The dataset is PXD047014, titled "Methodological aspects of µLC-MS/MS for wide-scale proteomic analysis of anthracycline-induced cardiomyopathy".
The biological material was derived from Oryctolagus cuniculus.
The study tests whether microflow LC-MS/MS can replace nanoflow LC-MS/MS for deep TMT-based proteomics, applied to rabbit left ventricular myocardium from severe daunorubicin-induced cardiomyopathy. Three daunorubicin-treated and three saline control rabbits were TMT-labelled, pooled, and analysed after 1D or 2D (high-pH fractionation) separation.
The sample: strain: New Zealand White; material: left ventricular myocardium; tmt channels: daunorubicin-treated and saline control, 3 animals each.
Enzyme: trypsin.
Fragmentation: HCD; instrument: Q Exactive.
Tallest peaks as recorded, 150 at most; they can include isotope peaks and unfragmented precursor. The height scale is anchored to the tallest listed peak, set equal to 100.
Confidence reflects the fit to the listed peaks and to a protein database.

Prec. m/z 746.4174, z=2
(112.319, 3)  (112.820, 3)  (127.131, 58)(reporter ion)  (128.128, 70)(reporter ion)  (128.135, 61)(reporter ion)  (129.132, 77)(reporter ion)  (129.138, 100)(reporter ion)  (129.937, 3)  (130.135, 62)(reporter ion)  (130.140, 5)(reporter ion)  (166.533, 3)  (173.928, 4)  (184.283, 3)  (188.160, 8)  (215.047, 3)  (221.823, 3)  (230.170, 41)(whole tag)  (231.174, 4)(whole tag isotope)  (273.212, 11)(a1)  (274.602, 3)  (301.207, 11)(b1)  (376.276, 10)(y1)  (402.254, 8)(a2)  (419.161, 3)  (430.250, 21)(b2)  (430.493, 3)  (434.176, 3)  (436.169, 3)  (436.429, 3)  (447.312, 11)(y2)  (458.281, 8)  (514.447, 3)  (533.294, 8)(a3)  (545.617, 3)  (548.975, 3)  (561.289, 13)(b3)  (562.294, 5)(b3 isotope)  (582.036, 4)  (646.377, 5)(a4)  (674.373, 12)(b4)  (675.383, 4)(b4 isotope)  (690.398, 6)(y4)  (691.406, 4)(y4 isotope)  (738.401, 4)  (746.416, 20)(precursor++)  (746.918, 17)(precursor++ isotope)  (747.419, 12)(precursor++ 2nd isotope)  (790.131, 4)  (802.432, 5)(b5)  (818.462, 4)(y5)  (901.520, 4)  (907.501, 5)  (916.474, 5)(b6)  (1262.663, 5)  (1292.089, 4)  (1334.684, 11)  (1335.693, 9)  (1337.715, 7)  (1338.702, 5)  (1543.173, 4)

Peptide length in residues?
9 residues in total.

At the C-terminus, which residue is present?
K, that is, lysine.

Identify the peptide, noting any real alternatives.
(tmt)-AEMLQNEAK(tmt) (99%)